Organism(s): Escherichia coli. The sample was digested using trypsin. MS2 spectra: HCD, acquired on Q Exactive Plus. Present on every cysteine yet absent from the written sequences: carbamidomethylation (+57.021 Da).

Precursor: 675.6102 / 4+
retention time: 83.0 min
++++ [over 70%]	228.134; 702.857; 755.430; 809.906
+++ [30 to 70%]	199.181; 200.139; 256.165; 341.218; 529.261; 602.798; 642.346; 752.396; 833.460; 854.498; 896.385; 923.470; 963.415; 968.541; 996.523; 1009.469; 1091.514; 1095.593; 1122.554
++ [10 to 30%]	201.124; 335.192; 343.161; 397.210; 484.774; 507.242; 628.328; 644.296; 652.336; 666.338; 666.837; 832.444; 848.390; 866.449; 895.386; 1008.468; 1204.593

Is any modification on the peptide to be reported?
No modifications to list.

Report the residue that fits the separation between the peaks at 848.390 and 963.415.
The spacing of 115.025 matches aspartate (D), whose residue mass is 115.027.

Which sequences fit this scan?
LLKDGDIVNIDVTVIKDGFHGDTSK - 99%

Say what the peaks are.
  809.906 y15²⁺
  228.134 int. NI
  755.430 b7
  702.857 y13²⁺
  923.470 y17²⁺
  200.139 int. NI-CO
  199.181 a2
  642.346 b6
  968.541 b9
  752.396 y14²⁺
  854.498 b8
  1091.514 y10
  963.415 y9
  602.798 y11²⁺
  866.449 y16²⁺
  848.390 y8
  652.336 y12²⁺
  507.242 y5
  1204.593 y11
  335.192 y3
  201.124 int. VT
  644.296 y6
  484.774 b9²⁺
  343.161 int. NID

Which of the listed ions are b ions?
b6, b7, b8 and b9.

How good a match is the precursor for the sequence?
The deviation from the calculated m/z of 675.6117 is -2.2 ppm.

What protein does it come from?
Methionine aminopeptidase (map, P0AE20), residues 87 to 111.

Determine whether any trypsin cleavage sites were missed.
Count: 2. Location: after K3 and K16.